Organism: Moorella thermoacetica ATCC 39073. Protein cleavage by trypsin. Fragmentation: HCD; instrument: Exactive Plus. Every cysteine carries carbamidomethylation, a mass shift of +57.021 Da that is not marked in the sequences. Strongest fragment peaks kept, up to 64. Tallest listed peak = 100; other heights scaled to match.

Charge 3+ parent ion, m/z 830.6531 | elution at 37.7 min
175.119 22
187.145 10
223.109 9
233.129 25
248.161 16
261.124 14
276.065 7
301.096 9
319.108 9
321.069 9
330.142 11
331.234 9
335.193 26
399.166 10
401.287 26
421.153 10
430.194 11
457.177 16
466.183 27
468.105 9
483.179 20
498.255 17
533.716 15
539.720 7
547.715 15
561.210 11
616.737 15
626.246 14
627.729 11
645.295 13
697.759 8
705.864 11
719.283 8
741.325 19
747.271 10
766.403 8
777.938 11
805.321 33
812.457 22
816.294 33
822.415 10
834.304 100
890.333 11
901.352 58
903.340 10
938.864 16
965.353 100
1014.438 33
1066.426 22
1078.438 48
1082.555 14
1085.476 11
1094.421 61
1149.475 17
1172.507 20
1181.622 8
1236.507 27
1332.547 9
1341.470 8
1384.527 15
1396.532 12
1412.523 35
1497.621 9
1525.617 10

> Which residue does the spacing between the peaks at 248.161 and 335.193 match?
Subtraction gives 87.032, which matches the residue mass of serine (S) (87.032).

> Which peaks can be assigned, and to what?
248.161	y2 +TK
335.193	y3 +S
498.255	y4 +Y
645.295	y5 +M(ox)
805.321	y6 +C
965.353	y7 +C
483.179	y7^2
1078.438	y8 +I
539.720	y8^2
1149.475	y9 +A
1236.507	y10 +S
1396.532	y11 +C
276.065	b2 +DC
561.210	b4 +ER
747.271	b6 +EG
834.304	b7 +S
466.183	b8^2 +P
1094.421	b9 +Y
547.715	b9^2
627.729	b10^2 +C
1412.523	b12 +SA
1525.617	b13 +I
741.325	y6-CH4SO
901.352	y7-CH4SO
1014.438	y8-CH4SO
1085.476	y9-CH4SO
1172.507	y10-CH4SO
1332.547	y11-CH4SO
816.294	b7-H2O
457.177	b8-H2O^2
697.759	b12-H2O^2
719.283	a6
1066.426	a9
1384.527	a12
233.129	internal PY-CO
261.124	internal PY
301.096	internal CSA-H2O
319.108	internal CSA
321.069	internal CC
421.153	internal PYC
468.105	internal CCM(ox)

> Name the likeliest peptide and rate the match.
1. DCEREGSPYCSAICCM(ox)YSTK, probability 99%

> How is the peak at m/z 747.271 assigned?
m/z 747.271 is labelled b6, which refers to the first 6 residues (DCEREG), charge 1+.

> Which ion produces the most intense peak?
Assignment for m/z 834.304: b7, i.e. the first 7 residues (DCEREGS), charge 1+.

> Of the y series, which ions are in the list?
y2, y3, y4, y5, y6, y7, y8, y9, y10 and y11.

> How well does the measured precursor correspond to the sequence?
Expected m/z 830.6548; deviation -2.1 ppm.